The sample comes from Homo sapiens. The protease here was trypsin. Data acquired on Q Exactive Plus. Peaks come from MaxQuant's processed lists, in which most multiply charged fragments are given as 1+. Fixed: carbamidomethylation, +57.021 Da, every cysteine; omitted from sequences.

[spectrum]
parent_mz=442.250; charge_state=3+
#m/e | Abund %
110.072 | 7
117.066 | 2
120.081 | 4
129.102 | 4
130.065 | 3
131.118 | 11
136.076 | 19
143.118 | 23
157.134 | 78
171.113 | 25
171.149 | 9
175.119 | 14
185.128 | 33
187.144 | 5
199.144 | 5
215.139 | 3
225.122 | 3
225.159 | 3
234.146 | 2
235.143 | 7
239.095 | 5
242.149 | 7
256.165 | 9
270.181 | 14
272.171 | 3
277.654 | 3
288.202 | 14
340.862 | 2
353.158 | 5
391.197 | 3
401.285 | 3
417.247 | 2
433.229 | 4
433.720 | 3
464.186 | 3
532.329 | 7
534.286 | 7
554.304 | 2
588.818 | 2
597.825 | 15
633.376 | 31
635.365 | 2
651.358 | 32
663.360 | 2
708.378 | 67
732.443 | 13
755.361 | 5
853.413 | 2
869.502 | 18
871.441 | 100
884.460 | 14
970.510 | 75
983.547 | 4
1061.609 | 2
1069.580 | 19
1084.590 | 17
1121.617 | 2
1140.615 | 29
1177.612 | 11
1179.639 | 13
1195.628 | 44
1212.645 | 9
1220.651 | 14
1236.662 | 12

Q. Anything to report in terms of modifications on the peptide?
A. No, none.

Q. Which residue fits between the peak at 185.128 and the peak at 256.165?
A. The step is 71.037; alanine (A) has residue mass 71.037 and matches it.

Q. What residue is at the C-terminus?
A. Arginine, symbol R.

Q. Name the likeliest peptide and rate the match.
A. ALAVVYGPHEIR 99%

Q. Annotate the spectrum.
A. 871.441: y7+ | 157.134: a2+ | 970.510: y8+ | 708.378: y6+ | 185.128: b2+ | 651.358: y5+ | 1140.615: y10+ | 171.113: int(AV) | 143.118: int(AV-CO) | 1069.580: y9+ | 136.076: imm(Y) | 288.202: y2+ | 270.181: int(AVV) | 175.119: y1+ | 1236.662: y11-NH3+ | 256.165: b3+ | 171.149: int(VV-CO) | 110.072: imm(H) | 199.144: int(VV) | 277.654: y4++ | 554.304: y4+ | 417.247: y3+

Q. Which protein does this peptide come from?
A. Exosome complex component RRP41 (EXOSC4, Q9NPD3), residues 48 to 59.